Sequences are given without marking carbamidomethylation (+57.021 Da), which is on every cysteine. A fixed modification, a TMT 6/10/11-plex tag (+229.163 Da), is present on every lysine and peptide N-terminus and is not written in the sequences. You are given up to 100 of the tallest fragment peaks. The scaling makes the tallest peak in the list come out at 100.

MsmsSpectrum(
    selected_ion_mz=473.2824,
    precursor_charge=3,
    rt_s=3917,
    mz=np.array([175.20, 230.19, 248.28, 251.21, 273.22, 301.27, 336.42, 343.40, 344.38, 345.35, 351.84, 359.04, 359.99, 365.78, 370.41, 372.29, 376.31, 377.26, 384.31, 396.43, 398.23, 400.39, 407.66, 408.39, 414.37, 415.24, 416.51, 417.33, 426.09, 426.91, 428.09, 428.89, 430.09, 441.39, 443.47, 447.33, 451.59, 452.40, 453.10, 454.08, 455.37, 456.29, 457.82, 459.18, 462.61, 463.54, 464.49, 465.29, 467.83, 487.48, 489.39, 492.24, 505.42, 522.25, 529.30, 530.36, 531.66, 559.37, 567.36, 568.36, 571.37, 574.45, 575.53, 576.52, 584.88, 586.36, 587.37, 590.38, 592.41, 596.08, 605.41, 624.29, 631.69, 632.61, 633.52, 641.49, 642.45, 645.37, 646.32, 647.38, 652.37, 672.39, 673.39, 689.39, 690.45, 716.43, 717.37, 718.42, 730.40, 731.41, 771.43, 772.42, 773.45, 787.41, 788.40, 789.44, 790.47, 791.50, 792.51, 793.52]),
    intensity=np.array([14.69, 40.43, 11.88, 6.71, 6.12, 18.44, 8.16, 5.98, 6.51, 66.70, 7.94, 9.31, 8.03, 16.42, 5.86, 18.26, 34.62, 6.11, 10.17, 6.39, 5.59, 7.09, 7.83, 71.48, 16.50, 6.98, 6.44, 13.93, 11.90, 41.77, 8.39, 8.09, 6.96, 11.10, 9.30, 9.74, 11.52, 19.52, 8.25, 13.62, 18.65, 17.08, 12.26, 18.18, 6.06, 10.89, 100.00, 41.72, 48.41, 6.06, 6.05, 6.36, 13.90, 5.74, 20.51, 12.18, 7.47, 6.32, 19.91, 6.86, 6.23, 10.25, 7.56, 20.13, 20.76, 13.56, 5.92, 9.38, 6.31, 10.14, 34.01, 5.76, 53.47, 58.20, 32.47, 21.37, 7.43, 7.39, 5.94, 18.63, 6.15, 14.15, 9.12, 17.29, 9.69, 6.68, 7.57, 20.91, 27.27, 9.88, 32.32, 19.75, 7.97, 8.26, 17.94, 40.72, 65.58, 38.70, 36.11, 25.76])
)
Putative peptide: DSGIITPEK
Certainty: 75%
Runners-up: AICIPEGAK selected as M+1 - 5%
More than one peptide fits the precursor and some of the fragments.
Precursor neutral mass: 1416.825 Da
Annotation (top candidate): b1 345.35; y1 376.31; y1 M+1 377.26; b3 489.39; y2 505.42

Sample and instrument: The sample material stems from Homo sapiens. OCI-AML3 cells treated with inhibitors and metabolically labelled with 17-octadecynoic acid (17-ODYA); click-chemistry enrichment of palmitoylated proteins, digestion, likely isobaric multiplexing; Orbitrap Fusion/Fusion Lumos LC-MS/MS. The sample: strain: OCI-AML3; material: cells. Digestion: trypsin. For these spectra the fragmentation method was CID. Fragment masses are of low resolution, good to about 0.5 m/z.